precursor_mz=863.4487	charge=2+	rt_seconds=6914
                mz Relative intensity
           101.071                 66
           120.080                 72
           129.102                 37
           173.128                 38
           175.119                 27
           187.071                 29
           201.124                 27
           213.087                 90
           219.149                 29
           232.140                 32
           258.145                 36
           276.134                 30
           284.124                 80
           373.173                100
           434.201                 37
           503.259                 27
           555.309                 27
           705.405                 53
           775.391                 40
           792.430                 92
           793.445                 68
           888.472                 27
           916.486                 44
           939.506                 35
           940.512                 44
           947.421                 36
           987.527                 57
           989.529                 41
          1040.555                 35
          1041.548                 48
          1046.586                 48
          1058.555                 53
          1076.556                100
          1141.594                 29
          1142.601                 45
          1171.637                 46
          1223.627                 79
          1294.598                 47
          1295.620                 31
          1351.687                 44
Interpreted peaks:
mz,ion
175.119,y1+
232.140,y2+
434.201,y4+
775.391,y7+
888.472,y8+
989.529,y9+
1076.556,y10+
1223.627,y11+
1351.687,y12+
503.259,b4+
1058.555,y10-H2O+
219.149,a2+
373.173,int. ISDG
101.071,imm(Q)
120.080,imm(F)
Top hit: VFQQFSTLDLISDGR, 0.99
Molecular formula: C77H120N20O25
Monoisotopic mass: 1724.8733 Da
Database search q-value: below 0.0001
Another precursor seems to contribute: ADDAGTAAHFDADSVTTFSGAFLAAR/3 at m/z 862.40, with b2+ 187.071, y7+ 705.405, y9+ 939.506, y10+ 1040.555, y11+ 1141.594

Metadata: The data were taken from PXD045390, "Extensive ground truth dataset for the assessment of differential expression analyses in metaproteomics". Proteins were proteolysed with trypsin. Instrument and fragmentation method: Orbitrap Exploris 480, HCD.